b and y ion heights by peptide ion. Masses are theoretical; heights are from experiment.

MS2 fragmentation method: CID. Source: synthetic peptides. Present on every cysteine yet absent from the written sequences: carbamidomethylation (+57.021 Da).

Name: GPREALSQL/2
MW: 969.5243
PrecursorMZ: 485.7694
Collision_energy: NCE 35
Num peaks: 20
155.08 2 b2+
220.62 1 b4++
256.13 1 b5++
260.16 100 y2+
311.18 78 b3+
312.68 21 b6++
347.19 298 y3+
356.19 51 b7++
408.73 1 y7++
420.22 999 b8++
440.23 28 b4+
457.26 4 y8++
460.28 53 y4+
511.26 100 b5+
531.31 10 y5+
624.35 694 b6+
660.36 28 y6+
711.38 305 b7+
816.46 3 y7+
839.44 134 b8+

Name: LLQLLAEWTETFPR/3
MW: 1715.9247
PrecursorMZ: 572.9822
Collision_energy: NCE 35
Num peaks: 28
175.12 75 y1+
210.12 19 y3++
227.18 280 b2+
272.17 386 y2+
325.17 45 y5++
355.23 249 b3+
375.69 298 y6++
419.24 479 y3+
468.32 524 b4+
468.73 524 y7++
520.29 810 y4+
533.25 999 y8++
581.40 434 b5+
625.31 136 y10++
649.33 354 y5+
652.44 621 b6+
681.86 207 y11++
745.89 655 y12++
750.38 271 y6+
781.48 255 b7+
802.43 451 y13++
936.46 100 y7+
967.56 157 b8+
1065.50 13 y8+
1068.61 44 b9+
1136.54 6 y9+
1197.65 4 b10+
1298.70 15 b11+

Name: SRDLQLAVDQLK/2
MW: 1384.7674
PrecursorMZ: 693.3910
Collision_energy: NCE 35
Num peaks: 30
244.14 73 b2+
260.20 73 y2+
337.20 4 y6++
357.20 35 b6++
359.17 92 b3+
388.26 188 y3+
392.72 61 b7++
393.74 4 y7++
442.25 63 b8++
472.25 41 b4+
499.77 47 b9++
503.28 257 y4+
514.31 20 y9++
563.80 44 b10++
571.82 16 y10++
600.31 182 b5+
602.35 160 y5+
620.34 93 b11++
649.88 15 y11++
673.39 215 y6+
713.39 236 b6+
784.43 392 b7+
786.47 143 y7+
883.50 511 b8+
914.53 33 y8+
998.53 999 b9+
1027.61 116 y9+
1126.59 415 b10+
1142.64 91 y10+
1239.67 371 b11+

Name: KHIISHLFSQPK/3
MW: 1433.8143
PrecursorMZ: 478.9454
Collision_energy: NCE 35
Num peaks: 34
147.11 4 y1+
190.13 1 b3++
230.13 1 y4++
244.17 15 y2+
266.16 8 b2+
290.18 1 b5++
303.67 1 y5++
358.71 57 b6++
360.21 21 y6++
372.22 11 y3+
379.25 9 b3+
415.26 93 b7++
428.74 24 y7++
459.26 29 y4+
472.25 11 y8++
488.79 7 b8++
492.33 2 b4+
528.80 42 y9++
532.31 10 b9++
579.36 12 b5+
585.34 87 y10++
596.34 41 b10++
606.32 104 y5+
644.86 12 b11++
653.87 999 y11++
716.42 17 b6+
719.41 51 y6+
829.50 1 b7+
856.47 4 y7+
943.50 10 y8+
976.57 1 b8+
1056.58 24 y9+
1063.60 5 b9+
1169.67 1 y10+

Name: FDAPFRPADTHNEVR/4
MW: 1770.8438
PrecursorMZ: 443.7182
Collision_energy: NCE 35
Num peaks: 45
137.60 1 y2++
175.12 32 y1+
202.12 2 y3++
252.46 3 y6+++
259.14 8 y4++
263.10 999 b2+
274.19 202 y2+
314.49 6 y8+++
327.67 50 y5++
334.14 320 b3+
346.84 26 y9+++
367.68 53 b6++
398.87 125 y10+++
403.23 44 y3+
416.21 21 b7++
419.20 1 b11+++
431.19 20 b4+
435.71 21 y7++
447.89 61 y11+++
451.73 7 b8++
457.21 24 b12+++
471.23 9 y8++
500.23 172 b13+++
509.24 366 b9++
517.27 246 y4+
519.75 158 y9++
533.25 12 b14+++
559.77 3 b10++
578.26 8 b5+
597.80 6 y10++
628.30 45 b11++
654.33 14 y5+
671.34 54 y11++
685.32 133 b12++
719.86 146 y12++
734.36 27 b6+
749.84 3 b13++
755.38 306 y6+
755.38 306 y13++
799.37 10 b14++
831.41 3 b7+
870.41 82 y7+
902.45 1 b8+
1017.48 1 b9+
1038.50 1 y9+